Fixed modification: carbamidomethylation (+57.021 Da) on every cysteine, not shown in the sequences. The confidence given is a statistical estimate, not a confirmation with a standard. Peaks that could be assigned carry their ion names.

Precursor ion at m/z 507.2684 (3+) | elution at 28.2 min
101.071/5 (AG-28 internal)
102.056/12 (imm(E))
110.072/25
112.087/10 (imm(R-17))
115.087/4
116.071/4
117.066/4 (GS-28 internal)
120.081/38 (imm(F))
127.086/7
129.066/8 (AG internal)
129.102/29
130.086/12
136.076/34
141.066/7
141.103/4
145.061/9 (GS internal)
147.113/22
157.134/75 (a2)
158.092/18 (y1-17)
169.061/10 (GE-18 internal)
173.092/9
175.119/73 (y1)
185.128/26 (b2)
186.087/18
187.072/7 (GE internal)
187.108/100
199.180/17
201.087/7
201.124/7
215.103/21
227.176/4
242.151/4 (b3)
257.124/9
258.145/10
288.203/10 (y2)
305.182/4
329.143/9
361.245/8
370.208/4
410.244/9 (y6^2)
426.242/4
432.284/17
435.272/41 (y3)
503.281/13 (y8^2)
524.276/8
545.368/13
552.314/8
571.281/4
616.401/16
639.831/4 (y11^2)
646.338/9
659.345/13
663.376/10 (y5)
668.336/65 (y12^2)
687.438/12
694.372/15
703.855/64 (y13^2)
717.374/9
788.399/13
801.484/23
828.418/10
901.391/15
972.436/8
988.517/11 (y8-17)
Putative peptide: LAGSGEGERLDFLR [99%]
Modified residues: none; Precursor mass error: +2.8 ppm; Share of listed intensity explained: 48%; From protein: Geranylgeranyl transferase type-1 subunit beta (PGGT1B, P53609); Residues: 9-22; Protein's organism: Homo sapiens; Order not fixed by the main ion series: S4-E6, G7-E8, L10-D11

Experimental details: The analysed material came from Homo sapiens. The protease here was trypsin. Fragmentation by HCD.